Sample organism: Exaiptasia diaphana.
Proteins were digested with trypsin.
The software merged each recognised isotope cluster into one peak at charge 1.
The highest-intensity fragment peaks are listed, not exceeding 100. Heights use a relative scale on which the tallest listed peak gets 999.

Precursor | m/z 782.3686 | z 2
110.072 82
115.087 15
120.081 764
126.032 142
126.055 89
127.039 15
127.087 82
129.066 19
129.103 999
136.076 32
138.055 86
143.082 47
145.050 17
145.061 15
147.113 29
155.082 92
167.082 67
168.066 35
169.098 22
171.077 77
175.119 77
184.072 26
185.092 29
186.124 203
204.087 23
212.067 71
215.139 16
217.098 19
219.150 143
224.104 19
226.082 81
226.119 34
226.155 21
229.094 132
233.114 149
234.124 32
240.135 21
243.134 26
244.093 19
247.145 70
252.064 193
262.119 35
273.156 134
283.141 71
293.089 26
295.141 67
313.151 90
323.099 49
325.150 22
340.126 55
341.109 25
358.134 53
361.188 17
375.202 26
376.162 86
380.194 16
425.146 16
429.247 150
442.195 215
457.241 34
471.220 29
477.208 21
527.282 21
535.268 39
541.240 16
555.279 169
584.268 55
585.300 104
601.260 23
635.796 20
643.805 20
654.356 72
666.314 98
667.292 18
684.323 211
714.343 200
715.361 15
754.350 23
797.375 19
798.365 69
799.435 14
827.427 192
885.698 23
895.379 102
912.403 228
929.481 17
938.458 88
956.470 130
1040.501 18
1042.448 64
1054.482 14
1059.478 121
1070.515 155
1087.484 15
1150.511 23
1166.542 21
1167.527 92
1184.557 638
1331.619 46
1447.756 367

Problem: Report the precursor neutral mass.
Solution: Result 1562.723 Da; calc: (m/z − 1.00728) × 2.

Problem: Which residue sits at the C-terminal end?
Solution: D (aspartate).

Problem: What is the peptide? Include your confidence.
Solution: SGKPSQELENNFVD
Estimated probability: 99%

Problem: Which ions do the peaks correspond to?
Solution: {"120.081": "immonium F", "145.061": "b2+", "233.114": "y2+", "273.156": "b3+", "295.141": "internal PSQ-H2O", "313.151": "internal PSQ", "340.126": "internal ENN-H2O", "358.134": "internal ENN", "361.188": "internal NFV", "376.162": "internal NNF", "429.247": "a5+", "442.195": "internal PSQE", "457.241": "b5+", "471.220": "internal LENN", "555.279": "internal PSQEL", "584.268": "b11-NH3++", "585.300": "b6+", "666.314": "b12++", "684.323": "internal PSQELE", "714.343": "b7+", "799.435": "a8+", "827.427": "b8+", "938.458": "b9-H2O+", "956.470": "b9+", "1070.515": "b10+", "1166.542": "b11-H2O+", "1167.527": "b11-NH3+", "1184.557": "b11+", "1331.619": "b12+"}

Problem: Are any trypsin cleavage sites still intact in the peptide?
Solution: None were missed.